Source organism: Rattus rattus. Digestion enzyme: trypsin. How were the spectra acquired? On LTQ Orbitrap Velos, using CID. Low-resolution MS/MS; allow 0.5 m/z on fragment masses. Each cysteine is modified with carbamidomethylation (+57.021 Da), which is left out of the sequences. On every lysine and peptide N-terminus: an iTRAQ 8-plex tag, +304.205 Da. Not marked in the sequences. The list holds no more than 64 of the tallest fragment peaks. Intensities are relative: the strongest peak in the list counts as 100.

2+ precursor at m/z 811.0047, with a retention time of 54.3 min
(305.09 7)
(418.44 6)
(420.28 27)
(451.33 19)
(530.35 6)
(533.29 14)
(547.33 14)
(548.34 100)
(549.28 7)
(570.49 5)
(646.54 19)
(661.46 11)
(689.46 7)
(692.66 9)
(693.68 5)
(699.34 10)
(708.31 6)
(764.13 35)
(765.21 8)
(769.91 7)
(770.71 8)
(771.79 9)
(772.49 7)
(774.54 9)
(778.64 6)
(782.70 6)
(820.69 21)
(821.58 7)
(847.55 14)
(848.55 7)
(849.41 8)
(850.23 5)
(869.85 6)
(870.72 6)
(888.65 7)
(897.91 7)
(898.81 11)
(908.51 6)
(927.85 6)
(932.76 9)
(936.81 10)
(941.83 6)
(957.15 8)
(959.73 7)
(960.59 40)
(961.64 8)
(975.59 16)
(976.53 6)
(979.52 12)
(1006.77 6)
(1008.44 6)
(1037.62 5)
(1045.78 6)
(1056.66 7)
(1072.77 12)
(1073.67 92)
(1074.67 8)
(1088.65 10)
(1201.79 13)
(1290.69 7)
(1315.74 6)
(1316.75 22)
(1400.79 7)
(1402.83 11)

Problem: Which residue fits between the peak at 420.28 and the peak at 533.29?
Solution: The gap equals 113.01 and corresponds to leucine or isoleucine (L/I), which has a residue mass of 113.08.

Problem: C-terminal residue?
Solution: Lysine, K.

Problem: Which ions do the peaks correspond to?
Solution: 420.28 [b1] | 451.33 [y1] | 530.35 [y2-H2O] | 533.29 [b2] | 548.34 [y2] | 549.28 [y2 iso1] | 646.54 [b3] | 661.46 [y3] | 774.54 [y4] | 847.55 [b5] | 848.55 [b5 iso1] | 888.65 [y5] | 960.59 [b6] | 961.64 [b6 iso1] | 975.59 [y6] | 976.53 [y6 iso1] | 1056.66 [b7-NH3] | 1073.67 [b7] | 1074.67 [b7 iso1] | 1088.65 [y7] | 1201.79 [y8]

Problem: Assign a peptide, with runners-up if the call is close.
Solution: DILSNLIPK (secure)

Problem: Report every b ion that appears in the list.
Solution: b1, b2, b3, b5, b6 and b7.